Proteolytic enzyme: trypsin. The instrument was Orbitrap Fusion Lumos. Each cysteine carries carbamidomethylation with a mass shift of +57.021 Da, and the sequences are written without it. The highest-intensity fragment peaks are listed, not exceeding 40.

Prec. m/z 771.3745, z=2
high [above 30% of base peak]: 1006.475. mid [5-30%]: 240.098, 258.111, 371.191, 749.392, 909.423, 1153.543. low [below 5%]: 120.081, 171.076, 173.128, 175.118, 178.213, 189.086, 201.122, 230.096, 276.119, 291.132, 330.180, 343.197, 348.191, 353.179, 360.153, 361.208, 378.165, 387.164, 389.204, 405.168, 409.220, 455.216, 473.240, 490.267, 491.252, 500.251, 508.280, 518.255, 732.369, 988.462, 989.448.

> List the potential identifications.
STSLFPCPSGVFSR - 0.99

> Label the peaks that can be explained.
  120.081 imm F
  171.076 b2-H2O
  173.128 internal SL-CO
  175.118 y1
  189.086 b2
  201.122 internal SL
  258.111 b3-H2O
  276.119 b3
  330.180 internal SLF-H2O
  348.191 internal SLF
  361.208 a4
  371.191 b4-H2O
  389.204 b4
  409.220 y3
  455.216 y8++
  518.255 b5-H2O
  732.369 y7-NH3
  749.392 y7
  909.423 y8
  988.462 y9-H2O
  989.448 y9-NH3
  1006.475 y9
  1153.543 y10

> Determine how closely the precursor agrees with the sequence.
The error is 0.0 ppm relative to the theoretical m/z of 771.3745.

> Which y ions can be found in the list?
y1, y3, y7, y8, y9 and y10.